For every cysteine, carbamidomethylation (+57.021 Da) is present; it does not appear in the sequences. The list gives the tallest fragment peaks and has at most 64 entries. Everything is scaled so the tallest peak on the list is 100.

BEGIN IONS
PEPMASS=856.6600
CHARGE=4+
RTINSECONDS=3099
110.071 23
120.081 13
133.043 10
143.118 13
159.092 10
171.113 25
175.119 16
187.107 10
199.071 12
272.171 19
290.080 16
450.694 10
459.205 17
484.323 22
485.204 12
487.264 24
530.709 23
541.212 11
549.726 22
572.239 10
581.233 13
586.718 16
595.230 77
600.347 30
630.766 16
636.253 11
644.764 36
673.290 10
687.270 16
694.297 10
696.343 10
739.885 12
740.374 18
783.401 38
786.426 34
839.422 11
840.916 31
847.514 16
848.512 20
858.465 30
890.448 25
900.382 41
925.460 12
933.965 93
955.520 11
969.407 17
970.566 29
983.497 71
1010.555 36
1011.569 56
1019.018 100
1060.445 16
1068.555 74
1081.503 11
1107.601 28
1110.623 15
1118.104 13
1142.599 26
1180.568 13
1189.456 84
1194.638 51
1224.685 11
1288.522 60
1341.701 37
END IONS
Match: ASEFHDVNCEVVAVSVDSHFSHLAWINTPR (0.99)
Mods: only the fixed ones
Error: +0.2 ppm
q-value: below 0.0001
Precursor neutral mass: 3422.611 Da
Residues whose order the peaks leave open: A1-H5, V7-N8, H22-A24, N27-T28
Peaks accounted for: 110.071: Imm-H | 120.081: Imm-F | 133.043: Imm-C(cam) | 143.118: internal VA-CO | 159.092: Imm-W | 171.113: internal VA | 175.119: y1 | 187.107: internal VS | 272.171: y2 | 290.080: internal CE | 450.694: b8(2+) | 487.264: y4 | 530.709: b9(2+) | 572.239: b5 | 586.718: b10-NH3(2+) | 595.230: b10(2+) | 600.347: y5 | 636.253: b11-NH3(2+) | 644.764: b11(2+) | 687.270: b6 | 694.297: b12(2+) | 739.885: y12(2+) | 783.401: y13(2+) | 786.426: y6 | 840.916: y14(2+) | 890.448: y15(2+) | 900.382: b8 | 925.460: y16-NH3(2+) | 933.965: y16(2+) | 983.497: y17(2+) | 1019.018: y18(2+) | 1068.555: y19(2+) | 1107.601: y9 | 1189.456: b10 | 1194.638: y10 | 1288.522: b11 | 1341.701: y11

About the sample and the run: The sample was sourced from Bos taurus. Digestion was done with trypsin. Mass spectrometer Q Exactive HF, fragmentation HCD.